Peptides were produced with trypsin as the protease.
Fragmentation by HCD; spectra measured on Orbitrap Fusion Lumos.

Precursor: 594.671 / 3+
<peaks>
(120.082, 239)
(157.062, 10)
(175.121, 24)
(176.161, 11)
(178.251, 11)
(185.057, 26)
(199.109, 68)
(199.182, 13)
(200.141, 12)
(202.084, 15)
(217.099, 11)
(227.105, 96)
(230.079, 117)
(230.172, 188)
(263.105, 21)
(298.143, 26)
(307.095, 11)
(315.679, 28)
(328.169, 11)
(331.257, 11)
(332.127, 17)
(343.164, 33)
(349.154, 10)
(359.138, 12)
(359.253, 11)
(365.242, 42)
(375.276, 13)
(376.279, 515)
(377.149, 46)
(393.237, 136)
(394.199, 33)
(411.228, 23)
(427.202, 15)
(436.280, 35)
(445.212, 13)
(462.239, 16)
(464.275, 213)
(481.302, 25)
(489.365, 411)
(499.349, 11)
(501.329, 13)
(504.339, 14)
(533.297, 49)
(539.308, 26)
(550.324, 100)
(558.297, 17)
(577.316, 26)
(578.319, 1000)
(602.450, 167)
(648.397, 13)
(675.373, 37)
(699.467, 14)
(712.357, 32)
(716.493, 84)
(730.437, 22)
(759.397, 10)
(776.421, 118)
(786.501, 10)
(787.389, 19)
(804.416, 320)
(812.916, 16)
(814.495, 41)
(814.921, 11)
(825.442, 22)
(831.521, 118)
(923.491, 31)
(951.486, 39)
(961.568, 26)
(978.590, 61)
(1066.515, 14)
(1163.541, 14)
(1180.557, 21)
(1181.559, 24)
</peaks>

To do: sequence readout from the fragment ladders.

Precursor record: m/z 594.671 | charge 3+ | neutral mass 1780.991 Da.

Series: y; read from: C-terminus; start: water plus a proton (19.018):
y1 376.279: +357.261 = K(+229.16)
y2 489.365: +113.086 = L/I
y3 602.450: +113.085 = L/I
y4 716.493: +114.043 = N
y5 831.521: +115.028 = a gap consistent with D
y6 978.590: +147.069 = F
Between the last y ion and the whole peptide (MH+): 803.41 = a stretch of undetermined residues

For the b series, read from the N-terminus and start from a proton (1.007):
b1 393.237: +392.230 = Y with the terminal +229.16
b2 464.275: +71.038 = A
b3 578.319: +114.044 = N
b4 675.373: +97.054 = P
b5 804.416: +129.043 = E
b6 951.486: +147.070 = F
b7 1066.515: +115.029 = a gap consistent with D
b8 1180.557: +114.042 = N
Beyond the last b ion, up to the whole peptide (MH+, less water): 583.43 = a stretch of undetermined residues

Combined: [TMT6plex]-YANPEF{115.029}NLLK[TMT6plex]. These steps give only the mass of each gap. L is written for L/I.

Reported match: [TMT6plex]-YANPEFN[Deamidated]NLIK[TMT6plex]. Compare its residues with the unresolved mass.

N[Deamidated] accounts for the 115.029 gap (calc. 115.027).
The peptide's calculated mass is 1780.977 Da.

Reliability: firm, 99%
Annotation: 120.082 imm F, 199.109 internal PE-28, 202.084 internal N[Deamidated]N-28, 227.105 internal PE, 230.079 internal N[Deamidated]N, 230.172 intact tag, 263.105 internal FN[Deamidated], 343.164 internal N[Deamidated]NL, 359.253 y1-17, 365.242 a1, 376.279 y1, 377.149 internal FN[Deamidated]N, 393.237 b1, 436.280 a2, 464.275 b2, 489.365 y2, 550.324 a3, 578.319 b3, 602.450 y3, 675.373 b4, 699.467 y4-17, 716.493 y4, 776.421 a5, 787.389 b5-17, 804.416 b5, 814.495 y5-17, 831.521 y5, 923.491 a6, 951.486 b6, 961.568 y6-17, 978.590 y6, 1066.515 b7, 1163.541 b8-17, 1180.557 b8, 1181.559 b8 isotope